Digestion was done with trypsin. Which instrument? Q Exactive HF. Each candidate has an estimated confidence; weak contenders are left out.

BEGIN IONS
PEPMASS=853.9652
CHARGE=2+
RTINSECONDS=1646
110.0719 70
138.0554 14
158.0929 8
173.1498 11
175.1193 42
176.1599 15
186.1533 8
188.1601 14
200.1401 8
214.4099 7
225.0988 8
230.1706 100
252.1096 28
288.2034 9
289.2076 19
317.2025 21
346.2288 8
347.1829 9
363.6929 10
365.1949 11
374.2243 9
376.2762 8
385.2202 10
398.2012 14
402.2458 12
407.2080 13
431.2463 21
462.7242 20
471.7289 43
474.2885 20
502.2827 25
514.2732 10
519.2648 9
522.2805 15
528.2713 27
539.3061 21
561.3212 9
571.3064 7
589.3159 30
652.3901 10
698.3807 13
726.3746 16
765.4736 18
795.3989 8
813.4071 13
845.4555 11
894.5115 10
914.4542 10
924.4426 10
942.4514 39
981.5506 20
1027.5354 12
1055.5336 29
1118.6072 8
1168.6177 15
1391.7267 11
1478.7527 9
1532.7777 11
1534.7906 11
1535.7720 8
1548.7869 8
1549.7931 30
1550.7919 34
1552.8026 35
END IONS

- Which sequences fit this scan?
  1) (tmt)-SGGASHSELIHNLR (99%)

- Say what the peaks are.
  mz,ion
175.1193,y1
288.2034,y2
402.2458,y3
539.3061,y4
652.3901,y5
765.4736,y6
894.5115,y7
981.5506,y8
1118.6072,y9
317.2025,b1
374.2243,b2
431.2463,b3
502.2827,b4
589.3159,b5
726.3746,b6
813.4071,b7
407.2080,b7++
942.4514,b8
471.7289,b8++
1055.5336,b9
528.2713,b9++
1168.6177,b10
158.0929,y1-NH3
385.2202,y3-NH3
522.2805,y4-NH3
571.3064,b5-H2O
795.3989,b7-H2O
398.2012,b7-H2O++
924.4426,b8-H2O
462.7242,b8-H2O++
519.2648,b9-H2O++
289.2076,a1
346.2288,a2
474.2885,a4
561.3212,a5
698.3807,a6
914.4542,a8
1027.5354,a9
845.4555,precursor-NH3++
225.0988,internal-SH
252.1096,internal-HN
365.1949,internal-IHN
110.0719,imm(H)
230.1706,intact tag

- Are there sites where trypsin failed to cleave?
  No, none.

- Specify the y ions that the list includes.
  y1, y2, y3, y4, y5, y6, y7, y8 and y9.

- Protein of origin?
  Protein-L-isoaspartate(D-aspartate) O-methyltransferase (Pcmt1, P23506), residues 5 to 18.